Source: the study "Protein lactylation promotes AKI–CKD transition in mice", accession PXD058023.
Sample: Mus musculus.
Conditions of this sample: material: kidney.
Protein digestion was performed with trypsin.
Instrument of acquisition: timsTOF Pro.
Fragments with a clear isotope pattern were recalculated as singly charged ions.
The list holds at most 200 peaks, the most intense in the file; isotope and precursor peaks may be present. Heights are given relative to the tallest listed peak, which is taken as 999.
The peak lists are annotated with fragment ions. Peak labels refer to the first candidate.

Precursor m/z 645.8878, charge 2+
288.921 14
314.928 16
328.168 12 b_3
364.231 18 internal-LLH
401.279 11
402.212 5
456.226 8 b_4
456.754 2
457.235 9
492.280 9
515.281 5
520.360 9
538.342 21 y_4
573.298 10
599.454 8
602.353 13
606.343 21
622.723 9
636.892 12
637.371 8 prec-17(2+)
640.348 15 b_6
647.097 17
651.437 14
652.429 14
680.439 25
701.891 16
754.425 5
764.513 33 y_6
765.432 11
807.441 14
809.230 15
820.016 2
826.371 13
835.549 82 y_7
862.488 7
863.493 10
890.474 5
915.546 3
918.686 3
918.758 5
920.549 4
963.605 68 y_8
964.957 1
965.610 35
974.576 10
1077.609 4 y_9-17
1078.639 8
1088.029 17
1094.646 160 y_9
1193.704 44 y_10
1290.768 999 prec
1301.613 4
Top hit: PVMQALLHIIR
Confidence: almost certain
Modified residues: none
Calculated monoisotopic mass: 1289.7642 Da
Precursor error: -2.4 ppm
Matched intensity: 78%
Backbone bonds with an ion: 7 of 10
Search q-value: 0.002
Source protein: Importin-7 (Ipo7, Q9EPL8)
Taxon: Mus musculus
Precursor neutral mass: 1289.761 Da